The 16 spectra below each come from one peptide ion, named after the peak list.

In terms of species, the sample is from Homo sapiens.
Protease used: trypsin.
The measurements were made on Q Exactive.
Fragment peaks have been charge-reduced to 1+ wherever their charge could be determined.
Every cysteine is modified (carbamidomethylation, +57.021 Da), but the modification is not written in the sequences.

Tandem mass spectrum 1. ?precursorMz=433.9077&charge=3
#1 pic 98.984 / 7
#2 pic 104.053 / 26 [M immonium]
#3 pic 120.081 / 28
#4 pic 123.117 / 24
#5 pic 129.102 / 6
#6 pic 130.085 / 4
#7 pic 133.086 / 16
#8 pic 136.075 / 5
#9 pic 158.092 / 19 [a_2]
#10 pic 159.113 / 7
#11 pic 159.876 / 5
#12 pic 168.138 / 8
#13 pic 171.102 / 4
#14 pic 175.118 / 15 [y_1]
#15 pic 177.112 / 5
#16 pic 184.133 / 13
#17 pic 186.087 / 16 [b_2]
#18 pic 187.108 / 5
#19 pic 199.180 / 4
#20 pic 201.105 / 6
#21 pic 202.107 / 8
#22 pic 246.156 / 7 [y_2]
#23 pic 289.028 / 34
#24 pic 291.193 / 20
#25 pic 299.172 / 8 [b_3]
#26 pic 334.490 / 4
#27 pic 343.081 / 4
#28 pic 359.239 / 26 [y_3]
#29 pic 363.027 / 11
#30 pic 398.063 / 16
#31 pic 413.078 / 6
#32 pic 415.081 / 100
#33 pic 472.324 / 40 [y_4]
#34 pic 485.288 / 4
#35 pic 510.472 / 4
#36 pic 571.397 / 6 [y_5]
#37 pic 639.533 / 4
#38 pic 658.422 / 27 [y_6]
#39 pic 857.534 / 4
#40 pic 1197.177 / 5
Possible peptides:
1) NALDPMSVLLAR (0.99)

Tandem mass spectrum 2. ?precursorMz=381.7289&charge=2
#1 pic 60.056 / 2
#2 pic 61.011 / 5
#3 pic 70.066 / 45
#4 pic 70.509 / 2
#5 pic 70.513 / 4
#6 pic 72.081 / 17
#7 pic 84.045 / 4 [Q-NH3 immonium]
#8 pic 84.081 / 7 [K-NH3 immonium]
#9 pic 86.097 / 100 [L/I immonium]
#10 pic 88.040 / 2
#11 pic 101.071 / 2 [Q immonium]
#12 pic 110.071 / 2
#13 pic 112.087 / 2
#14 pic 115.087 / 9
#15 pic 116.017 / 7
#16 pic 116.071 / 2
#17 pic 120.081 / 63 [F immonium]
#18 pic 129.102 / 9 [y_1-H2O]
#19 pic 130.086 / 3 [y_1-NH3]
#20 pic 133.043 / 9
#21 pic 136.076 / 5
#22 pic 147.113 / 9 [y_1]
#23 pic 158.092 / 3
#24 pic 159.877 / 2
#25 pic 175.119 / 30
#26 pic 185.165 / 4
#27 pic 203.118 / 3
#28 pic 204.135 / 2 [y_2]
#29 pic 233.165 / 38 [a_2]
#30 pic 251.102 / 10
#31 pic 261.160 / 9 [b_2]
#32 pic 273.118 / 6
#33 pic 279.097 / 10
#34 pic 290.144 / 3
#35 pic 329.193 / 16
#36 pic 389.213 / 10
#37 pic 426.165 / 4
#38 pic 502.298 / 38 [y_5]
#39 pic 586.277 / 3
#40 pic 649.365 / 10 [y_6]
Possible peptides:
1) LFQGLGK (0.95)

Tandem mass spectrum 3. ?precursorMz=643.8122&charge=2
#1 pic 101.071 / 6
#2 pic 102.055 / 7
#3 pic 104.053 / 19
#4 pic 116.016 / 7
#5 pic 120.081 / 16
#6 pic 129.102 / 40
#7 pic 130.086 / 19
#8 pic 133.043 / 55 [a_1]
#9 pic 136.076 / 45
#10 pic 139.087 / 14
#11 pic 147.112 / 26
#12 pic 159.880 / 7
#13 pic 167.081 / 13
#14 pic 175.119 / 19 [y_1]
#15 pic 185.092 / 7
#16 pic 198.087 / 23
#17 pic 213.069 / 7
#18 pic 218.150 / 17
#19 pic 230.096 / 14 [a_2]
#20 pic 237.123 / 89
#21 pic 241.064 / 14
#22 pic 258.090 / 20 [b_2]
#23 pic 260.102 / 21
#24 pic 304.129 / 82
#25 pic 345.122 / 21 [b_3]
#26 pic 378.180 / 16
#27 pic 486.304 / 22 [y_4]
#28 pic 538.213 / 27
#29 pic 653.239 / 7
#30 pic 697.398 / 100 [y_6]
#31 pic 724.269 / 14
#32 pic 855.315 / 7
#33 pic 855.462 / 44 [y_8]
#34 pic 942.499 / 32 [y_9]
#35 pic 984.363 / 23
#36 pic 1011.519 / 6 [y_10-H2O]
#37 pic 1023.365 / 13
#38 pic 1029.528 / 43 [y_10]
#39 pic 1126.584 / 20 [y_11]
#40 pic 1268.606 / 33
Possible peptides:
1) CPSSGTPNPTLR (0.99)

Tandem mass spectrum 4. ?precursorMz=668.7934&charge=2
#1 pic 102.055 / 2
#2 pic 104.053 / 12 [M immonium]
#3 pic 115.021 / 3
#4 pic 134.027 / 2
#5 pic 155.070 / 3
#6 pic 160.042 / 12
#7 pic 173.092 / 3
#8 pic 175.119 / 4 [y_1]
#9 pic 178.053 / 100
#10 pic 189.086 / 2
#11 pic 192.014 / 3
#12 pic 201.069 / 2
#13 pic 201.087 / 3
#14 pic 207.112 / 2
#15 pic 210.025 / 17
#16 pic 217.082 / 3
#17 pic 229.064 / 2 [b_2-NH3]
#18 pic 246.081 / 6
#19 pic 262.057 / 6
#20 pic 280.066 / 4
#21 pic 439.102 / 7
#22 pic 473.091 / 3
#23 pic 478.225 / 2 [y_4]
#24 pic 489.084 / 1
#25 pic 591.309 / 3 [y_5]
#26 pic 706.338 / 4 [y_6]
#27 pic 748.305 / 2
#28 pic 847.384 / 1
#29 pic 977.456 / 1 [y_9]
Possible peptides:
1) MNNGDVDLTSDR (0.90)

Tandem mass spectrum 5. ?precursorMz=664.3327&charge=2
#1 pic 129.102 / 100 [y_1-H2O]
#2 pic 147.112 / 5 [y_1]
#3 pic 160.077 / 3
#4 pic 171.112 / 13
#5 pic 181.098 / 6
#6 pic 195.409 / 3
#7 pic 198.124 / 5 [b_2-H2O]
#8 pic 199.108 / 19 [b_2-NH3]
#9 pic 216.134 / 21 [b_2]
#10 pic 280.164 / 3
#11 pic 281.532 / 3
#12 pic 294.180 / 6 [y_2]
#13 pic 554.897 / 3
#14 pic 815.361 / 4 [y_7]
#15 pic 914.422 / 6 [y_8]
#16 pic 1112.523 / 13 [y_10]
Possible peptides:
1) SKPTVSSSMEFK (0.90)

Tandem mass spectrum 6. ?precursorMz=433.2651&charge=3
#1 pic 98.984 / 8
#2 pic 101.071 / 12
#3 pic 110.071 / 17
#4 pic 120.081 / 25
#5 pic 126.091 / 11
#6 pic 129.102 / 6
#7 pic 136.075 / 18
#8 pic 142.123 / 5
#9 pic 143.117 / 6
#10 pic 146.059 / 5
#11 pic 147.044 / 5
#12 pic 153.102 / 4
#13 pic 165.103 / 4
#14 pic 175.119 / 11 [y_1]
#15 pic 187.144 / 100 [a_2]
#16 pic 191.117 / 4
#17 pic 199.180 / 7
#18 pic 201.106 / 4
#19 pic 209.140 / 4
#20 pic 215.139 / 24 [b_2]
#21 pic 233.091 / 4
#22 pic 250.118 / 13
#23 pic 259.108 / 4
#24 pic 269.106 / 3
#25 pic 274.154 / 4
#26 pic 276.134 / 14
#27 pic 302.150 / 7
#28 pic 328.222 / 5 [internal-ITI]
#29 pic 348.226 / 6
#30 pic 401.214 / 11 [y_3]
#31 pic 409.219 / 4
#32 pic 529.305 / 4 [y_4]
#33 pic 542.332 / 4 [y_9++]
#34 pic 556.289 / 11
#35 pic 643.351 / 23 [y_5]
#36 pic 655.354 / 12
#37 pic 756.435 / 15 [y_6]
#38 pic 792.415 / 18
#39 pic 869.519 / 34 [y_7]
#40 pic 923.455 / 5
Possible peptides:
1) TITILINKPER (0.99)

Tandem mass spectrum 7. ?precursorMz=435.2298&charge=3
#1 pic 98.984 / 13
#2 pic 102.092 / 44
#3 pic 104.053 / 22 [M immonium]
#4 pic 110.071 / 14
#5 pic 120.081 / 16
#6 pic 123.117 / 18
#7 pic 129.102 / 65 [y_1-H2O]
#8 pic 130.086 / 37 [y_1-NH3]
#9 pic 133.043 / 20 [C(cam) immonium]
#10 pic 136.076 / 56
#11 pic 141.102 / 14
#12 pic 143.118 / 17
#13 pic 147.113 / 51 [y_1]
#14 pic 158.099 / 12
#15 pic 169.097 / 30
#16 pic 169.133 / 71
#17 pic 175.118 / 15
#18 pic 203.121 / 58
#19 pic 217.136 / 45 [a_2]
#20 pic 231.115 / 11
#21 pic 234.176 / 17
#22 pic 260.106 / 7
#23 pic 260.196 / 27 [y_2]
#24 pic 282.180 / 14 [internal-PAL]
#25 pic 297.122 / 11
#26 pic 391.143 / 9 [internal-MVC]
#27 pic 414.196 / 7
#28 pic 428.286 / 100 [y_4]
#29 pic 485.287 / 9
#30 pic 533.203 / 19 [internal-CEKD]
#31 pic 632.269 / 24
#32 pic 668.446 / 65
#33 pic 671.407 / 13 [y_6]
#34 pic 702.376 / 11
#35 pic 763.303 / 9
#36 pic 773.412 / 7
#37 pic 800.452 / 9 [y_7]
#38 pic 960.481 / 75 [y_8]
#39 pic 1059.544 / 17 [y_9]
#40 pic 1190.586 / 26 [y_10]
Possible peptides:
1) IMVCEKDPALK (0.99)

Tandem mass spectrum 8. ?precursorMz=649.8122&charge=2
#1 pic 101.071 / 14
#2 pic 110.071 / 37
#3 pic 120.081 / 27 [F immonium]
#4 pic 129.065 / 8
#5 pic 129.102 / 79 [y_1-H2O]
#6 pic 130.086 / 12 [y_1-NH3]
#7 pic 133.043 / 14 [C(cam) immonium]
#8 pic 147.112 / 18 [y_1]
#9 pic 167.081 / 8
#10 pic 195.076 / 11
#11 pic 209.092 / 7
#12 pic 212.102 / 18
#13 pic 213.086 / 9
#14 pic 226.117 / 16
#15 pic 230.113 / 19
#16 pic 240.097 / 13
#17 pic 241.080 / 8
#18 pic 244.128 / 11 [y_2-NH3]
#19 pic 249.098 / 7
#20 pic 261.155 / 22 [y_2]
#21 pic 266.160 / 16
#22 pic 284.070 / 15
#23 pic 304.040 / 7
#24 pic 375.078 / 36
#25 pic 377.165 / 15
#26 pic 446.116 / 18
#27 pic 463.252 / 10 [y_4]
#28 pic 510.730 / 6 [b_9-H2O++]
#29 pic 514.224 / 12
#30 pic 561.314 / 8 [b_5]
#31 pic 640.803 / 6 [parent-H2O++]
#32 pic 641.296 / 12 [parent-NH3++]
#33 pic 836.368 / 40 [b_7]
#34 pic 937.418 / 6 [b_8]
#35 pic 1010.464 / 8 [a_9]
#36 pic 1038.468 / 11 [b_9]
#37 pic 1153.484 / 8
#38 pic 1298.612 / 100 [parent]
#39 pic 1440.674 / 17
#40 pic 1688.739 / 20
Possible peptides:
1) RSLGFCDTTNK (0.99)

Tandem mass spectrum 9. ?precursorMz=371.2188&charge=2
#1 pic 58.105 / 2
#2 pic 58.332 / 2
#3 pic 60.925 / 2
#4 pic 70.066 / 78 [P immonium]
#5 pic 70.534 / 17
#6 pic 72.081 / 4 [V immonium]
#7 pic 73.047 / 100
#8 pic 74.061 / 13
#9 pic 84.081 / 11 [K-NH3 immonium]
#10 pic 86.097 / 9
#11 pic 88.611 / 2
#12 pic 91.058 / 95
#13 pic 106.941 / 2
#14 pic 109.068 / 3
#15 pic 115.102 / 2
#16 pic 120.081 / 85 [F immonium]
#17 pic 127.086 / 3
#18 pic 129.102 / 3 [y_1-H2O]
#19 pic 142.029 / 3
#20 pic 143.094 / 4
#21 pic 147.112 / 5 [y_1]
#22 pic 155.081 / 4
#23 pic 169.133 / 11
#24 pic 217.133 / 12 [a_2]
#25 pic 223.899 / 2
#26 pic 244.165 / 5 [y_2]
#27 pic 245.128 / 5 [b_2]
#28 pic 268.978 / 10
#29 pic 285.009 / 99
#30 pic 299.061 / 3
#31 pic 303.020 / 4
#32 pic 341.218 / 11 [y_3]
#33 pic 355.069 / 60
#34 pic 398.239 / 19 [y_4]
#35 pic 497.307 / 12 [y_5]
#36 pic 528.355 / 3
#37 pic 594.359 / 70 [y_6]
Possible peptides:
1) FPVGPPK (0.99)

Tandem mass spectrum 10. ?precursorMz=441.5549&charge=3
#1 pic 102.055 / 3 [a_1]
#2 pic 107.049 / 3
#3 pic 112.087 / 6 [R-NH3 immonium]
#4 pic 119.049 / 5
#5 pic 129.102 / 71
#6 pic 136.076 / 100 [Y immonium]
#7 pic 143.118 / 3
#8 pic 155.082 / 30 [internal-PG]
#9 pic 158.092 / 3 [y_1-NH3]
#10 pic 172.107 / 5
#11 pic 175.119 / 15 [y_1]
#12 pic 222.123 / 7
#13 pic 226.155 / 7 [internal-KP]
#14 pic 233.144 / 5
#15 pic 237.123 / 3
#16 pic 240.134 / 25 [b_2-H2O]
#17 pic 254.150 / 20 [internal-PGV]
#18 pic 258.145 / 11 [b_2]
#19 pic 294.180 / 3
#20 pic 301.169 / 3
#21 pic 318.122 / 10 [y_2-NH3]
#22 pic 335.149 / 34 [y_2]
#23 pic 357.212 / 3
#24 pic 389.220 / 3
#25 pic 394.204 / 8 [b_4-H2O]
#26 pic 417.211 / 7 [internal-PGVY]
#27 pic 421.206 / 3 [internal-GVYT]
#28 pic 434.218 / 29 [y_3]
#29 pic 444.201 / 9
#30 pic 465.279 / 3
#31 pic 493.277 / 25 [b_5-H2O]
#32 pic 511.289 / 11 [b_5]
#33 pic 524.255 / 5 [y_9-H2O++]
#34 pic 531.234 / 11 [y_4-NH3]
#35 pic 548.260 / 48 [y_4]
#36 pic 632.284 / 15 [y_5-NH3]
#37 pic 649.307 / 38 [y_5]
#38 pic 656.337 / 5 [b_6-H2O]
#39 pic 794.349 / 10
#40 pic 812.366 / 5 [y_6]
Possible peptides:
1) EKPGVYTNVCR (0.99)

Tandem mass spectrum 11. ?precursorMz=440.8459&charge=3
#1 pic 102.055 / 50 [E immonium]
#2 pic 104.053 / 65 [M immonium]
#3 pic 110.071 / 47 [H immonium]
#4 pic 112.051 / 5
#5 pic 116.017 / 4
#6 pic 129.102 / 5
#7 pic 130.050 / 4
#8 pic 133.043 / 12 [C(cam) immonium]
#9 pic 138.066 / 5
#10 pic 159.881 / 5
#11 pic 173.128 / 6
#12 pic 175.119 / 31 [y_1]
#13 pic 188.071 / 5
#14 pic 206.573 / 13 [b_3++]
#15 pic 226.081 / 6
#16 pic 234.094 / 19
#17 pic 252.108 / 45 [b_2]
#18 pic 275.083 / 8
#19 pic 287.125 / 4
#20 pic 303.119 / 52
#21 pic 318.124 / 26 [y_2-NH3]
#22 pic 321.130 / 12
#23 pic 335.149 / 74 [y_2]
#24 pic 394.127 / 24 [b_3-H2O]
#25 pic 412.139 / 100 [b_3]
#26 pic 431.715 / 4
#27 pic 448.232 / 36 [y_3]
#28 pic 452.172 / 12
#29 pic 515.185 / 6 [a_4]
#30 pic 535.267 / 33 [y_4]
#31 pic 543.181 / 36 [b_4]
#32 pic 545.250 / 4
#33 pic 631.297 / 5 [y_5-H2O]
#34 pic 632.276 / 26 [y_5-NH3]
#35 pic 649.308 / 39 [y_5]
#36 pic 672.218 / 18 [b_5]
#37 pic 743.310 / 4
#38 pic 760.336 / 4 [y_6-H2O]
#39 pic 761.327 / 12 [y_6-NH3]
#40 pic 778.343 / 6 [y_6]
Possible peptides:
1) HNCMENSICR (0.99)

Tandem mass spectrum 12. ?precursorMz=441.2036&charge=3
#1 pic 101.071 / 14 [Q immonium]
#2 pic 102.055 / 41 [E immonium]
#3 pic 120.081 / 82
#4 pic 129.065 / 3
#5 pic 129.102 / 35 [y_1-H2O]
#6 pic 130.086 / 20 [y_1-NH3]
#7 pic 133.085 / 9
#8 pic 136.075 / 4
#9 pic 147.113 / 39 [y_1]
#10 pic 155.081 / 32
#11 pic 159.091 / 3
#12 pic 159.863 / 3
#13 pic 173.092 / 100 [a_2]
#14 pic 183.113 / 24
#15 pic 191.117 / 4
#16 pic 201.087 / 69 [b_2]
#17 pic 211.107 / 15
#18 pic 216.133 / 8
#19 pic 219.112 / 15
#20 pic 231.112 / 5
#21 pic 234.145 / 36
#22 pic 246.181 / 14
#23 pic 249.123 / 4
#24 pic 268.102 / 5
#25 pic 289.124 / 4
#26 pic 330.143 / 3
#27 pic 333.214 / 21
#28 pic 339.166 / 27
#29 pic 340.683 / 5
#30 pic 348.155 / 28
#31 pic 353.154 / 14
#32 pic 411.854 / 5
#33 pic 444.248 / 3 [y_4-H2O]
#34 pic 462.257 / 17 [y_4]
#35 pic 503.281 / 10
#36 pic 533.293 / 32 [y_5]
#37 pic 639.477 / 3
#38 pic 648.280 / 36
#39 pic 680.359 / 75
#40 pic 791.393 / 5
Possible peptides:
1) AEEAMQEASDLK (0.90)

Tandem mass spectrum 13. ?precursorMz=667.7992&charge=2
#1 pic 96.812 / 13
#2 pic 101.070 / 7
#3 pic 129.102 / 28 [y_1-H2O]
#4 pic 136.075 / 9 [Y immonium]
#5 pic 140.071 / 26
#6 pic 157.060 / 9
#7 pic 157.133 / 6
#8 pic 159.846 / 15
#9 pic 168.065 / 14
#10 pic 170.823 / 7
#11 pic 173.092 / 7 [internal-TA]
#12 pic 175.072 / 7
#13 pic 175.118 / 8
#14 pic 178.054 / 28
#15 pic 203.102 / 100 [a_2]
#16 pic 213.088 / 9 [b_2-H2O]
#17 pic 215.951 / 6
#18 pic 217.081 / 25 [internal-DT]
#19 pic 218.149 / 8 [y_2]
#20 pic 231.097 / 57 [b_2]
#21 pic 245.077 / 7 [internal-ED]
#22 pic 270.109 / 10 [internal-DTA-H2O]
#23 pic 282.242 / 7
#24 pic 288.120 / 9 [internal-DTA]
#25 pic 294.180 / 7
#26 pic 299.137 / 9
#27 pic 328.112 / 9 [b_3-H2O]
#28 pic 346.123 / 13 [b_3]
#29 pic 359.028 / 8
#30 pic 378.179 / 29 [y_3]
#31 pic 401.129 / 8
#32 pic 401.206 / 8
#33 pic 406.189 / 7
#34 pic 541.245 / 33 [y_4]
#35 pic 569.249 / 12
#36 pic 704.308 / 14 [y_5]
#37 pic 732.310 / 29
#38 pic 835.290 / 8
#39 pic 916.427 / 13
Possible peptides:
1) TEDTALYYCAK (0.99)

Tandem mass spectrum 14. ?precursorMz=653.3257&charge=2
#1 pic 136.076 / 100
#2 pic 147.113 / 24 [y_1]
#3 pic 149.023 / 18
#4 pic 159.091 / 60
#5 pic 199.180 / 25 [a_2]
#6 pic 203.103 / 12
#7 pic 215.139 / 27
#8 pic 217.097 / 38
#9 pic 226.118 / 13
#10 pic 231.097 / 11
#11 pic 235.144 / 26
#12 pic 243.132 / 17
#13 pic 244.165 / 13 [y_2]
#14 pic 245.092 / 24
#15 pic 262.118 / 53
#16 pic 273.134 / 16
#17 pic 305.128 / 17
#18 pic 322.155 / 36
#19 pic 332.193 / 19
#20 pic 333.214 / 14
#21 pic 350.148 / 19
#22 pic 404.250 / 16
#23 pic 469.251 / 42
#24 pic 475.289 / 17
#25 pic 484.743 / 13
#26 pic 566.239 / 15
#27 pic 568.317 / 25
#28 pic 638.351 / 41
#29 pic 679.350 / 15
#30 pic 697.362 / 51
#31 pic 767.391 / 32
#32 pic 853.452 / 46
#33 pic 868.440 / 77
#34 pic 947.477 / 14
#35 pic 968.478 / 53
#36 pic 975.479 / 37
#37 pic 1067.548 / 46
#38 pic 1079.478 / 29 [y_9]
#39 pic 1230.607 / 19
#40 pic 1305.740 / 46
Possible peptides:
1) LLGFQDEVCPK (0.90)

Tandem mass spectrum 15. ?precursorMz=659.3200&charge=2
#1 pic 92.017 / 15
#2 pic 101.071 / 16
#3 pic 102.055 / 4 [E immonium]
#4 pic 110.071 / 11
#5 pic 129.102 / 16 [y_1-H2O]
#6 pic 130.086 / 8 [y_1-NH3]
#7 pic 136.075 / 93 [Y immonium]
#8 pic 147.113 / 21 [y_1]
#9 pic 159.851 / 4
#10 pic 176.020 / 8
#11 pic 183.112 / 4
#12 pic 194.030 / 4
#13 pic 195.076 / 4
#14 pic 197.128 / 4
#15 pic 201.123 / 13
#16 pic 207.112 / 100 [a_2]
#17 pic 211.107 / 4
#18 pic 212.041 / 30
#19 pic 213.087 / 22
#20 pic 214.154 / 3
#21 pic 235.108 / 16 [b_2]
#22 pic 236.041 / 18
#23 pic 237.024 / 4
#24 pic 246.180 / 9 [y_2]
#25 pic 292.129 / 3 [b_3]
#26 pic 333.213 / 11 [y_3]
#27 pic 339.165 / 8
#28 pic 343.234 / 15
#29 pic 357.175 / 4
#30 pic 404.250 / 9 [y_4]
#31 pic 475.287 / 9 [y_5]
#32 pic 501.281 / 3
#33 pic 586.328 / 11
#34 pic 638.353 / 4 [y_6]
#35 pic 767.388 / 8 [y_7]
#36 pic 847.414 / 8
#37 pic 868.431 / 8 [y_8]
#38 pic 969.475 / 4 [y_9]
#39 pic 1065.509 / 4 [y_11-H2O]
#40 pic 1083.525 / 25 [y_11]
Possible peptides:
1) AYGGTTEYAASVK (0.99)

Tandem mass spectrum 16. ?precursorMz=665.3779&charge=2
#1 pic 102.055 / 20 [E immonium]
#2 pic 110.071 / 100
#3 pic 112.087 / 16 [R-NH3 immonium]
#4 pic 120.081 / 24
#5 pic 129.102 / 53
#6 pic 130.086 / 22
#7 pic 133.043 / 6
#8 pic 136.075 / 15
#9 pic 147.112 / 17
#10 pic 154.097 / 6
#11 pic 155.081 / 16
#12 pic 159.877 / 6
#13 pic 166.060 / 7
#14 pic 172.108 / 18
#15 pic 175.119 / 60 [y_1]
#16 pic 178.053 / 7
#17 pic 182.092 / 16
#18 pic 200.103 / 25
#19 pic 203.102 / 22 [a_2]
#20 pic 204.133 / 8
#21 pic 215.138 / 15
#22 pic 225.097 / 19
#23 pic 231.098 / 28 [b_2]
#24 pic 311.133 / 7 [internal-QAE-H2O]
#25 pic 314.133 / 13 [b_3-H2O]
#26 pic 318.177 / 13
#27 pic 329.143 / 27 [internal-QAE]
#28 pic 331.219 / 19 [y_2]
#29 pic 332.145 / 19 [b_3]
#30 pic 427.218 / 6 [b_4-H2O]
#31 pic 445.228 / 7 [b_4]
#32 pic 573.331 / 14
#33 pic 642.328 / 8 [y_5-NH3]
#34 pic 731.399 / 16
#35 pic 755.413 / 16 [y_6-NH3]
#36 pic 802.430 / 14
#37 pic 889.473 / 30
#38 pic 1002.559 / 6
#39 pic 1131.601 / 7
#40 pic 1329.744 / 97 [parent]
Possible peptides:
1) TETLLLQAERR (0.99)